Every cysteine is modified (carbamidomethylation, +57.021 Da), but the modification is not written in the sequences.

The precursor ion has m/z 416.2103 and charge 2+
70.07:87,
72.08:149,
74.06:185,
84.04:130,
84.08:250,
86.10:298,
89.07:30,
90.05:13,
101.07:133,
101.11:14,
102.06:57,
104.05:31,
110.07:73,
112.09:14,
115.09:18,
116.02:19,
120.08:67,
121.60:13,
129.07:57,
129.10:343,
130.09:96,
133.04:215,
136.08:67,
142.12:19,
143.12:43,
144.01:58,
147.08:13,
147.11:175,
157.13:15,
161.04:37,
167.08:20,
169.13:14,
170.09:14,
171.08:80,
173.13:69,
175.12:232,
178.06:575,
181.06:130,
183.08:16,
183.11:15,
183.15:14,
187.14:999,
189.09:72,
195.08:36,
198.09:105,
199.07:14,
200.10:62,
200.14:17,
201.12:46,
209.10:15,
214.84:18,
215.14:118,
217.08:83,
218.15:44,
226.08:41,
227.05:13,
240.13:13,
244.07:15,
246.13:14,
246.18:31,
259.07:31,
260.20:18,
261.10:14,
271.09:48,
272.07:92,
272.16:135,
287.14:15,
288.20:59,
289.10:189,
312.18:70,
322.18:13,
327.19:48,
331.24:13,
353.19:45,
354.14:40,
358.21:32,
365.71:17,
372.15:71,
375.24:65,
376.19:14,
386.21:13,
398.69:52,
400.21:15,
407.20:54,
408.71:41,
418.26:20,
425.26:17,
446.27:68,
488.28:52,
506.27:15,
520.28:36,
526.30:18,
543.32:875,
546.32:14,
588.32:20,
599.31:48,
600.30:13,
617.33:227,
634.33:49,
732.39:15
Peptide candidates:
- CQPASIR: very high
Mods: only the fixed ones
Theoretical neutral mass: 830.4069 Da
Mass error: -1.0 ppm
Explained intensity: 34%
Cleavages seen: 5 of 6
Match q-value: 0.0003
Annotated peaks: {"175.12": "y1", "288.20": "y2", "375.24": "y3", "446.27": "y4", "543.32": "y5", "272.16": "y5^2", "289.10": "b2", "358.21": "y3-17", "526.30": "y5-17", "327.19": "y6-18^2", "271.09": "b2-18", "272.07": "b2-17", "133.04": "a1", "261.10": "a2", "407.20": "p-18^2", "70.07": "immonium P", "84.04": "immonium Q-17", "86.10": "immonium L/I", "101.07": "immonium Q", "112.09": "immonium R-17"}

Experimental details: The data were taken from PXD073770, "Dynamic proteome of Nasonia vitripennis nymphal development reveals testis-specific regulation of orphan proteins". The sample material stems from Nasonia vitripennis. Proteolytic enzyme: trypsin. Acquisition was done on Q Exactive HF.